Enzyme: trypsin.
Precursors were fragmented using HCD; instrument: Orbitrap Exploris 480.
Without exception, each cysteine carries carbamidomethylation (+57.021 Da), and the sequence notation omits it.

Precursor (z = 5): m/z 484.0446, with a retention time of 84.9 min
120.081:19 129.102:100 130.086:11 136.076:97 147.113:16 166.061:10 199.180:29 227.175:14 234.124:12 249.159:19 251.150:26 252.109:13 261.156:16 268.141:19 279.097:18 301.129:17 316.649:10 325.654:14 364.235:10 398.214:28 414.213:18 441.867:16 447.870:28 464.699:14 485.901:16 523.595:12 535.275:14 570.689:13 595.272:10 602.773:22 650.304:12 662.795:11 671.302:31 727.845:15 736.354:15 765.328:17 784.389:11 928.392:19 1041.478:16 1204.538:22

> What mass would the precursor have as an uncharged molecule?
The m/z less the proton mass (1.00728), all multiplied by 5, is 2415.187 Da.

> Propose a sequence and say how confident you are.
IKYDSELLLHYLYDDHHNK - very high

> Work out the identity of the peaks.
129.102 -> y1-H2O | 130.086 -> y1-NH3 | 136.076 -> immonium Y | 147.113 -> y1 | 199.180 -> internal LL-CO | 227.175 -> internal LL | 251.150 -> internal LH | 252.109 -> internal HN | 261.156 -> y2 | 268.141 -> y4++ | 279.097 -> internal YD | 301.129 -> internal HY | 316.649 -> y5-H2O++ | 325.654 -> y5++ | 364.235 -> internal LLH | 398.214 -> y3 | 414.213 -> internal LHY | 447.870 -> y10+++ | 464.699 -> y7++ | 535.275 -> y4 | 602.773 -> y9++ | 650.304 -> y5 | 662.795 -> y10-NH3++ | 671.302 -> y10++ | 727.845 -> y11++ | 736.354 -> b6 | 765.328 -> y6 | 784.389 -> y12++ | 928.392 -> y7 | 1041.478 -> y8 | 1204.538 -> y9

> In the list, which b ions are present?
b6.

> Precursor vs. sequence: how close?
Using the theoretical m/z of 484.0445, one obtains an error of +0.3 ppm.